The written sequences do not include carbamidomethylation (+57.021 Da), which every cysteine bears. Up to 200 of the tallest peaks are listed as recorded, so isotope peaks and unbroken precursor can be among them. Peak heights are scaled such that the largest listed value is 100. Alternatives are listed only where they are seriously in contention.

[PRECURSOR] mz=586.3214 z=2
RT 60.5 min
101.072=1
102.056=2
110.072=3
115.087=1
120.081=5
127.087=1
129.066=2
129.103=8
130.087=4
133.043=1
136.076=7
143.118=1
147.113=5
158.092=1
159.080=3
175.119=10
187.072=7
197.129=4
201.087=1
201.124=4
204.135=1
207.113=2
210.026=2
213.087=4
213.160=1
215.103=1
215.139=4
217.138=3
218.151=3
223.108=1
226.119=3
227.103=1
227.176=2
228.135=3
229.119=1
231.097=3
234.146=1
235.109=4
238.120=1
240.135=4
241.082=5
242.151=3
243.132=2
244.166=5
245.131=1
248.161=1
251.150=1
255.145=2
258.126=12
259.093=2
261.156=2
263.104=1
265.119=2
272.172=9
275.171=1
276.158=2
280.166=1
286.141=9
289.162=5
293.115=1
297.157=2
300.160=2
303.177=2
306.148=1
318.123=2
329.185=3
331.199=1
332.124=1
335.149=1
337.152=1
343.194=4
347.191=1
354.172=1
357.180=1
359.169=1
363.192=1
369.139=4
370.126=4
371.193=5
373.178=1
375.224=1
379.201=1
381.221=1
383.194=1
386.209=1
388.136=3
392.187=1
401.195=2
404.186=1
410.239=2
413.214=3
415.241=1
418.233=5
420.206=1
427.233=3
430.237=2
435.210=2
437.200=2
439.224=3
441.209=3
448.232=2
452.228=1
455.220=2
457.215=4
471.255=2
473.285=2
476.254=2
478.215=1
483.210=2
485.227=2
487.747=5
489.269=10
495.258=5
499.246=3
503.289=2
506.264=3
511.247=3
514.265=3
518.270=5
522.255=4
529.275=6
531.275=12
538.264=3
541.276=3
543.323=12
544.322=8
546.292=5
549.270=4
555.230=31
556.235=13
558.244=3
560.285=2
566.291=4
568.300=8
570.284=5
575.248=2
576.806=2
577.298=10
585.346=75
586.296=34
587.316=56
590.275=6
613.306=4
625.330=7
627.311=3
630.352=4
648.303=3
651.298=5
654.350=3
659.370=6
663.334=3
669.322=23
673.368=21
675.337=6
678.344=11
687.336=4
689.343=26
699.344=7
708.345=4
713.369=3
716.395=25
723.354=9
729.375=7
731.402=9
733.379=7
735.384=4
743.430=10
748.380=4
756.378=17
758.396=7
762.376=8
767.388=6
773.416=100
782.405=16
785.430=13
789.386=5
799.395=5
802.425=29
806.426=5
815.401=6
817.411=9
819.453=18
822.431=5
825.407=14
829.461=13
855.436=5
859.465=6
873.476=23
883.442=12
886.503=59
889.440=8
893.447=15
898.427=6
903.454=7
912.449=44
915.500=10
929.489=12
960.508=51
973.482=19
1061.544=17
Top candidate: EGVLGGAVAAEAK, probability 99%
Chemical formula: C50H86N14O18; Monoisotopic mass: 1170.6245 Da; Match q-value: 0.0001
Explained peaks:
| m/z | ion |
|---|---|
| 102.056 | a1 |
| 129.103 | y1-H2O |
| 130.087 | y1-NH3 |
| 147.113 | y1 |
| 187.072 | b2 |
| 201.124 | y2-NH3 |
| 218.151 | y2 |
| 228.135 | LGG internal |
| 242.151 | AVA internal |
| 286.141 | b3 |
| 329.185 | y3-H2O |
| 347.191 | y3 |
| 371.193 | VAAE internal |
| 418.233 | y4 |
| 471.255 | y5-H2O |
| 489.269 | y5 |
| 495.258 | b6-H2O |
| 566.291 | b7-H2O |
| 659.370 | y7 |
| 716.395 | y8 |
| 773.416 | y9 |
| 886.503 | y10 |

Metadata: The study covers Homo sapiens and Toxoplasma gondii RH. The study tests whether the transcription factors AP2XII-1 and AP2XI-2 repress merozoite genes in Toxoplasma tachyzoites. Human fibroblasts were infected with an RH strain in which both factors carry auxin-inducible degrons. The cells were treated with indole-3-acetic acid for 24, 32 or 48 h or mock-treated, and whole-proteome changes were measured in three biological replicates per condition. Conditions of this sample: strain: RH AP2XII-1 mAID / AP2XI-2 mAID; material: infected human foreskin fibroblast cells; genotype: AP2XII-1 and AP2XI-2 conditional double knockdown (auxin-inducible degron); treatment: indole-3-acetic acid (AP2 depletion); time: 48 h; medium: DMEM with 10% fetal bovine serum. Proteins were cut into peptides with trypsin. Which instrument? Q Exactive HF.